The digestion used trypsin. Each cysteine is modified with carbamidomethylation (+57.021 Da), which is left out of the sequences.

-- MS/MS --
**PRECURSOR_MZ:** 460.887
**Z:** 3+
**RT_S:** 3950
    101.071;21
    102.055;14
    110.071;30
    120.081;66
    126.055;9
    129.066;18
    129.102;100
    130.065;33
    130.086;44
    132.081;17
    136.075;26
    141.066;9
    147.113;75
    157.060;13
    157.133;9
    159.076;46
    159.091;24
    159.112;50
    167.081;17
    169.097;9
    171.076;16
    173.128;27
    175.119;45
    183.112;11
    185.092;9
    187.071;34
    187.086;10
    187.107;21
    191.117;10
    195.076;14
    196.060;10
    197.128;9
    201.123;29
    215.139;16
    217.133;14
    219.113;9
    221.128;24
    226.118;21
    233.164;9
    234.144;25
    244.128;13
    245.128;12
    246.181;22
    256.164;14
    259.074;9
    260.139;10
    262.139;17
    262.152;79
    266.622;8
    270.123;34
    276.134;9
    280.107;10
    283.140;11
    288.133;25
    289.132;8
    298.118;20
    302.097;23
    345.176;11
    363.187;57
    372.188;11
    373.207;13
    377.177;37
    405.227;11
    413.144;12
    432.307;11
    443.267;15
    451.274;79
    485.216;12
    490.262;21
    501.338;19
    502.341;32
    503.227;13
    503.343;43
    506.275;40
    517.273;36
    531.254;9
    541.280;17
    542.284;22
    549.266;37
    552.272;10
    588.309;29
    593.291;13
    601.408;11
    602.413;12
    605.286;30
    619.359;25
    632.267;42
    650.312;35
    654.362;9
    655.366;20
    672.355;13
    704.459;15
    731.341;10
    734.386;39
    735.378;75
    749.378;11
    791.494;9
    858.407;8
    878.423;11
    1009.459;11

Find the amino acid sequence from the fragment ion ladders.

Neutral mass 1379.639 Da (precursor m/z 460.887, 3+).

y ladder, read from the C-terminal end, beginning with water plus a proton (19.018):
y1 147.113: +128.095 = K
y2 262.139: +115.026 = D
y3 363.187: +101.048 = T
y4 549.266: +186.079 = W
y5 650.312: +101.046 = T
y6 749.378: +99.066 = V
y7 878.423: +129.045 = E
y8 1009.459: +131.036 = M
The whole peptide (MH+) lies 371.19 above the last y ion, matching an unresolved gap

b ladder, read from the N-terminal end, beginning with a proton (1.007):
b? 129.066: +128.059 = possibly Q, or A + G (order not shown)
b? 372.188: +243.122 = possibly D + K, or R + S (order not shown)
b? 503.227: +131.039 = M
b? 632.267: +129.040 = E
b? 731.341: +99.074 = V

Sequence with mass gaps: [128.059 Da][243.122 Da]MEVTWTDK.

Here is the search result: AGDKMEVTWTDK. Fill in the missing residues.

128.059: AG, 128.059 by calculation
243.122: DK, 243.122 by calculation
Peptide mass: 1379.639 Da (calculated).

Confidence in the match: 99%
Assigned peaks: 129.10 y1-H2O+; 147.11 y1+; 363.19 y3+; 130.09 y1-NH3+; 632.27 b6+; 549.27 y4+; 650.31 y5+; 159.09 Imm-W; 101.07 a2+; 129.07 b2+; 262.14 y2+; 102.06 Imm-E; 503.23 b5+; 244.13 y2-H2O+; 485.22 b5-H2O+; 878.42 y7+; 372.19 b4+; 345.18 y3-H2O+; 1009.46 y8+; 749.38 y6+; 731.34 b7+; 531.25 y4-H2O+; 266.62 y4-NH3++